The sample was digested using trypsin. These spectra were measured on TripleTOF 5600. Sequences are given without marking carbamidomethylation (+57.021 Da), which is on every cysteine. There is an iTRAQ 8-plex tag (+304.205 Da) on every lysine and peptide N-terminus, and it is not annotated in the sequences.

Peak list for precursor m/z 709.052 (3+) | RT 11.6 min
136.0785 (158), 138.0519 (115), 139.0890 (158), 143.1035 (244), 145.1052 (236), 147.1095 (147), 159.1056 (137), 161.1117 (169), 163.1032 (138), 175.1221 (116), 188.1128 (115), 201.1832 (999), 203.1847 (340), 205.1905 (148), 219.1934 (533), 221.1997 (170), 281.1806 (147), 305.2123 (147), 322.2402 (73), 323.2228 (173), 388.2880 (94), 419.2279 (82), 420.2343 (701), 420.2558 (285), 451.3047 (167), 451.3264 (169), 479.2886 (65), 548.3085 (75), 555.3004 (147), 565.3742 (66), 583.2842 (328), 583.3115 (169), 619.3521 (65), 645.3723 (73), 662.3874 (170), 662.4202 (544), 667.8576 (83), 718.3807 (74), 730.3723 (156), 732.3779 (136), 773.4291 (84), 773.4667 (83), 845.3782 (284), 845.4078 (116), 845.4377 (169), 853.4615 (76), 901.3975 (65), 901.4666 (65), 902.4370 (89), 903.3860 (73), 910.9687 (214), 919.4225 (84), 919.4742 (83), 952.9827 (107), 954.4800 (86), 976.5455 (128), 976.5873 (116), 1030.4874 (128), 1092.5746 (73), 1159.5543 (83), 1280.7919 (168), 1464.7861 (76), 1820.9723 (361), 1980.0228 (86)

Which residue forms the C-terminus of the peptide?
Residue: lysine (K).

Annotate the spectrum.
imm. Y	136.0785
b1	420.2343
y1	451.3264
a2	555.3004
y2	565.3742
b2	583.3115
y3	662.4202
b6^2	667.8576
b3	730.3723
b7^2	732.3779
y4-H2O	773.4667
b4	845.4078
y9^2	853.4615
b5	902.4370
y6	1280.7919

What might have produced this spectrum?
1. DYFDGKEPNK (99%)

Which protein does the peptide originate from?
Luminal-binding protein (Ahy_B03g064609, A0A444ZZY1), residues 383 to 392; it is shared, with other genes numbering 3.

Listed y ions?
y1, y2, y3, y6 and y9.